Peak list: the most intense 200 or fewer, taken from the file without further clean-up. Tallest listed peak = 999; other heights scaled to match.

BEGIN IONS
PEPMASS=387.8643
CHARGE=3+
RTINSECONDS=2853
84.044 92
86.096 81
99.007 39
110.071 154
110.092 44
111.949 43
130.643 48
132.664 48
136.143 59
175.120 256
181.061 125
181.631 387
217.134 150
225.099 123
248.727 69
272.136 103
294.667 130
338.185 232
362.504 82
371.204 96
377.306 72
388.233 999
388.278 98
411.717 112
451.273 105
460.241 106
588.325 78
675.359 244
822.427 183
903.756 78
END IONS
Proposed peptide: QNPFSHLYR (0.99)
Mods: none; Elemental formula: C53H76N16O14; Precursor error: -1.4 ppm; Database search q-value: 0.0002; Species: Arabidopsis thaliana; Measured neutral mass: 1160.571 Da; Termini: one end was not made by the enzyme
Ions assigned: 175.12 -> y1; 675.36 -> y5; 338.19 -> y2; 822.43 -> y6; 110.07 -> imm H; 294.67 -> y4++; 225.10 -> b2-H2O; 411.72 -> y6++; 460.24 -> y7++; 451.27 -> y3; 84.04 -> imm Q-NH3; 86.10 -> imm L/I; 588.33 -> y4

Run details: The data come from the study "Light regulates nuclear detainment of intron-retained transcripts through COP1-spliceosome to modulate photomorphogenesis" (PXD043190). The sample was sourced from Arabidopsis thaliana. Conditions of this sample: genotype: DCS2 overexpression (YFP tag); treatment: immunoprecipitation bait DCS2 (YFP tag). Proteins were digested with trypsin. Precursors were fragmented using HCD; instrument: Orbitrap Fusion.